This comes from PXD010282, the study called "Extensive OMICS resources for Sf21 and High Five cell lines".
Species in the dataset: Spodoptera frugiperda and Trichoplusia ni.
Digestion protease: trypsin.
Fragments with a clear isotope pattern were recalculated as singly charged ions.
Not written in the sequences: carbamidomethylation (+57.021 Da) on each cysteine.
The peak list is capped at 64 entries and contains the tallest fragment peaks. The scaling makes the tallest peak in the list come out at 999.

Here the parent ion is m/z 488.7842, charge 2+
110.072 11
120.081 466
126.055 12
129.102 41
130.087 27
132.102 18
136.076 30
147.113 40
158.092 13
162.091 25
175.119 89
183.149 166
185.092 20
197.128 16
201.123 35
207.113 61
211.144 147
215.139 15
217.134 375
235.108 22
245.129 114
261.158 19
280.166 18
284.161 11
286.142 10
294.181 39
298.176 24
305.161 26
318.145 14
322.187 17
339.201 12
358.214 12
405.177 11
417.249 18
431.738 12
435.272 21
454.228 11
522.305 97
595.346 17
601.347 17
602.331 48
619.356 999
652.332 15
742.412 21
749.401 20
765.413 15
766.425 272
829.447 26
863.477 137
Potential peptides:
#1 LPFPSIFR (99%)
Mods: none
Formula: C49H73N11O10
Precursor error: -0.3 ppm
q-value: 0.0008
Measured neutral mass: 975.554 Da
Peak annotations: 619.36 [y_5]; 120.08 [Imm-F]; 217.13 [int(PF-CO)]; 766.43 [y_6]; 183.15 [a_2]; 211.14 [b_2]; 863.48 [y_7]; 245.13 [int(PF)]; 522.31 [y_4]; 175.12 [y_1]; 602.33 [y_5-NH3]; 201.12 [int(SI)]; 305.16 [y_2-NH3]; 298.18 [int(PSI)]; 435.27 [y_3]; 185.09 [int(PS)]; 749.40 [y_6-NH3]; 261.16 [int(IF)]; 280.17 [int(PSI-H2O)]; 322.19 [y_2]; 601.35 [y_5-H2O]; 158.09 [y_1-NH3]; 358.21 [b_3]